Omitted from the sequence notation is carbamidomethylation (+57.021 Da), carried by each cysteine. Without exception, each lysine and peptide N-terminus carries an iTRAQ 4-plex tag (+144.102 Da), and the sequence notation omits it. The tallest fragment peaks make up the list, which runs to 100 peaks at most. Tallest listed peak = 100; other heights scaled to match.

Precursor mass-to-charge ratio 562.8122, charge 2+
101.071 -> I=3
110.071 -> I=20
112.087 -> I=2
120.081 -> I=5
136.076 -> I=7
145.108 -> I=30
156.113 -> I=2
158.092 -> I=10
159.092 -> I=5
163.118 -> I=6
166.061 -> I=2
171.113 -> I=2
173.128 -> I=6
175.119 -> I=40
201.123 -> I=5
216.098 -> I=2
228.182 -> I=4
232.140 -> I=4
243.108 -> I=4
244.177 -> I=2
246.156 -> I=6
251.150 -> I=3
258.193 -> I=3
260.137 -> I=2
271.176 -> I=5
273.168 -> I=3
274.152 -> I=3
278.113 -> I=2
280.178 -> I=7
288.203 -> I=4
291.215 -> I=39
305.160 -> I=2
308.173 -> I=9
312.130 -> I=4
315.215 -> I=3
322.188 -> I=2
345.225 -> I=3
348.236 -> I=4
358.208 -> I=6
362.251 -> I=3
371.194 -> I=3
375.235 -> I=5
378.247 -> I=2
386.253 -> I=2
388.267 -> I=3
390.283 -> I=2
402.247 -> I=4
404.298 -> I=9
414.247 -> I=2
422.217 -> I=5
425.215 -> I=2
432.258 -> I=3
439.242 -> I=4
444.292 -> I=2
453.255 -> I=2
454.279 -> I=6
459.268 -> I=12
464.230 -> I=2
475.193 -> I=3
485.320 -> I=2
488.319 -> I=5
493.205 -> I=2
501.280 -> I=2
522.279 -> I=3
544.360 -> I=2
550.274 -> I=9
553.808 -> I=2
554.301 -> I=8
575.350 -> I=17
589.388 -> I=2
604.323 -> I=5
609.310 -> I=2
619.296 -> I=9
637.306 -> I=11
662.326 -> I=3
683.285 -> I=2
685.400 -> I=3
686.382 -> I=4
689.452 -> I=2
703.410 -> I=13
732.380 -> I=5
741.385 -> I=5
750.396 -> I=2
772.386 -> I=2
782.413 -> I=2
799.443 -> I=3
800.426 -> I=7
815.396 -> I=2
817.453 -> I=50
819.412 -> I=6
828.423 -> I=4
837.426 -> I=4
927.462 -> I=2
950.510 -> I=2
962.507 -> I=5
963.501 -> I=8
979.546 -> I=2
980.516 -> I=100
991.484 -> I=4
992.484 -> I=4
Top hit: YNQSISLR
Posterior probability: 99%
Other possibilities: none
Mods: only the fixed ones
Share of listed intensity explained: 44%
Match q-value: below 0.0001
From protein: Solute carrier family 53 member 1 (Xpr1, Q9Z0U0)
Location: 662-669
Order not fixed by the main ion series: none
Fragment matches: 101.071 = immonium Q, 112.087 = immonium R-NH3, 136.076 = immonium Y, 145.108 = whole tag, 158.092 = y1-NH3, 175.119 = y1, 271.176 = y2-NH3, 280.178 = a1, 288.203 = y2, 308.173 = b1, 358.208 = y3-NH3, 375.235 = y3, 422.217 = b2, 488.319 = y4, 522.279 = a3, 550.274 = b3, 553.808 = precursor-H2O++, 554.301 = precursor-NH3++, 575.350 = y5, 609.310 = a4, 619.296 = b4-H2O, 637.306 = b4, 685.400 = y6-H2O, 686.382 = y6-NH3, 703.410 = y6, 732.380 = b5-H2O, 750.396 = b5, 799.443 = y7-H2O, 800.426 = y7-NH3, 817.453 = y7, 819.412 = b6-H2O, 837.426 = b6, 950.510 = b7

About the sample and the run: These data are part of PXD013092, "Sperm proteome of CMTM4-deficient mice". Origin (species): Mus musculus. Proteins were subjected to digestion with trypsin. Data were collected on Q Exactive.